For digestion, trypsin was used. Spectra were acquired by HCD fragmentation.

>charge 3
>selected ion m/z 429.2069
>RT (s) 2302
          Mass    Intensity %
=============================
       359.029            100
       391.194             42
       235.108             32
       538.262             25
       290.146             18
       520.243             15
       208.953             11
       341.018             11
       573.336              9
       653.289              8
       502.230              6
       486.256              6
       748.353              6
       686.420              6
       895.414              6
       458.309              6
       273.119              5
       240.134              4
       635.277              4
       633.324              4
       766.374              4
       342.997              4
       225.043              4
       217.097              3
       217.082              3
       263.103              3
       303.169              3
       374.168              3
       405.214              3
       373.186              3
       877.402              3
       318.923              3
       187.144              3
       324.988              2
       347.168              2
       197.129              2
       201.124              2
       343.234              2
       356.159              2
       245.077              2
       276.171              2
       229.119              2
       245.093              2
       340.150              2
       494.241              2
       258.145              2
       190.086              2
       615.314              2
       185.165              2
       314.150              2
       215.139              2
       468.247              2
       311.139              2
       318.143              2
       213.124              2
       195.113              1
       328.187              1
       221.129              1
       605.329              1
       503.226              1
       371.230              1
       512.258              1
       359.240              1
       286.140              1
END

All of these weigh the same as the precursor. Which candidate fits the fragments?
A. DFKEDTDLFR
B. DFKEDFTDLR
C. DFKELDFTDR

Candidate C, DFKELDFTDR.

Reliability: 0.99
Assignments: [(290.15, "y2"), (538.26, "y4"), (653.29, "y5"), (766.37, "y6"), (512.26, "y8^2"), (263.10, "b2"), (391.19, "b3"), (520.24, "b4"), (633.32, "b5"), (748.35, "b6"), (895.41, "b7"), (273.12, "y2-17"), (635.28, "y5-18"), (318.14, "y5-18^2"), (245.09, "b2-18"), (373.19, "b3-18"), (374.17, "b3-17"), (502.23, "b4-18"), (615.31, "b5-18"), (877.40, "b7-18"), (235.11, "a2"), (605.33, "a5"), (201.12, "LD-28 internal"), (217.08, "TD internal"), (229.12, "LD internal"), (240.13, "KE-18 internal"), (258.15, "KE internal"), (276.17, "FK internal"), (371.23, "KEL internal"), (405.21, "FKE internal"), (486.26, "KELD internal")]